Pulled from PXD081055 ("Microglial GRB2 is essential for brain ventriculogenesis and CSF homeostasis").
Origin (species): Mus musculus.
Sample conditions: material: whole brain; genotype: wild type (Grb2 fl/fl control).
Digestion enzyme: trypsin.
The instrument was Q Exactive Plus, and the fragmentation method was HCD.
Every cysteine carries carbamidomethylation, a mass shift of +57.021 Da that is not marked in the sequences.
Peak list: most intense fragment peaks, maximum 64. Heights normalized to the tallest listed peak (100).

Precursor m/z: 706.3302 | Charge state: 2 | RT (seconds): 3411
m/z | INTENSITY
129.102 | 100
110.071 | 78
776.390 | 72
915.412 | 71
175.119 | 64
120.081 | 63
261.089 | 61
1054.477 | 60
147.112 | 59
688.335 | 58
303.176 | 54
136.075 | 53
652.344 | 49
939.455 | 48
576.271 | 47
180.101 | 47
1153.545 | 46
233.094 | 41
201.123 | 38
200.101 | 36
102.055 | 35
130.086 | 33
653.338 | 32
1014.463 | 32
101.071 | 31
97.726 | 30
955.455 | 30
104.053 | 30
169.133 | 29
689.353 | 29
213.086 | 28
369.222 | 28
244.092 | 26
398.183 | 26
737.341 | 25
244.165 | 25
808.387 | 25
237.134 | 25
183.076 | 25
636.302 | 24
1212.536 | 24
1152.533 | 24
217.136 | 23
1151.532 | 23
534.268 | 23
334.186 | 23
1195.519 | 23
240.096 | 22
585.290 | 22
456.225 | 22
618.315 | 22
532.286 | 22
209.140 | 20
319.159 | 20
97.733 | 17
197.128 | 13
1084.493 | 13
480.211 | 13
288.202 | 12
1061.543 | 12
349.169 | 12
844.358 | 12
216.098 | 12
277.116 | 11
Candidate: LM[Oxidation]HVAYEEFEK
How sure: 99%
PTMs: oxidation on M2; Theoretical neutral mass: 1410.6490 Da; Error: -2.2 ppm; Matched intensity: 33%; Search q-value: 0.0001; Precursor neutral mass: 1410.646 Da; Order not fixed by the main ion series: L1-M2, A5-E10
Ions assigned:
102.055 → imm(E)
104.053 → imm(M)
110.071 → imm(H)
120.081 → imm(F)
129.102 → y1-H2O+
130.086 → y1-NH3+
136.075 → imm(Y)
147.112 → y1+
197.128 → b2-CH4SO+
334.186 → b3-CH4SO+
398.183 → b3+
576.271 → y9++
915.412 → y7+
1014.463 → y8+
1151.532 → y9+
1152.533 → y9+ isotope